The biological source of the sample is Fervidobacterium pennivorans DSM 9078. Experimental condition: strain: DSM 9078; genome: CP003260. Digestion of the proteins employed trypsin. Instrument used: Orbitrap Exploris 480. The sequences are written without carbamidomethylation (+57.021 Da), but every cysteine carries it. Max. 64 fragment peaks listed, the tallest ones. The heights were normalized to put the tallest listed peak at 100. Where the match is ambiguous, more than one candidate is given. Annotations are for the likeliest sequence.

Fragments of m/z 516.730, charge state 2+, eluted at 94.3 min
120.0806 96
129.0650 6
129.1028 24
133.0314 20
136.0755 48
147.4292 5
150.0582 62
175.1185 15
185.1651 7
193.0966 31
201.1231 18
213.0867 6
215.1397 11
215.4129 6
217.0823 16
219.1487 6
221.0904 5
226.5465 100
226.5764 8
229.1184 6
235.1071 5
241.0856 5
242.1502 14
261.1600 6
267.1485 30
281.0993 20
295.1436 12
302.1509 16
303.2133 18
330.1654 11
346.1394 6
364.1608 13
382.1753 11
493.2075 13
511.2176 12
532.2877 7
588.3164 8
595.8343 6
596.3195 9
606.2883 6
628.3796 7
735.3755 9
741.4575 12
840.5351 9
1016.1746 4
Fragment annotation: 120.08 is immonium F; 150.06 is y1; 267.15 is a2; 281.10 is y2; 295.14 is b2; 330.17 is internal SEI; 364.16 is b3-H2O; 382.18 is b3; 493.21 is b4-H2O; 511.22 is b4; 606.29 is b5-H2O
Shortlist:
1) FFSEIQMM	99%
Calculated monoisotopic mass: 1031.4456 Da; From protein: Glutamate dehydrogenase (Ferpe_1357, H9UD41); Protein's organism: Fervidobacterium pennivorans; Precursor neutral mass: 1031.445 Da; Cleavage: one end was not made by the enzyme; Stretches of unproven order: I5-Q6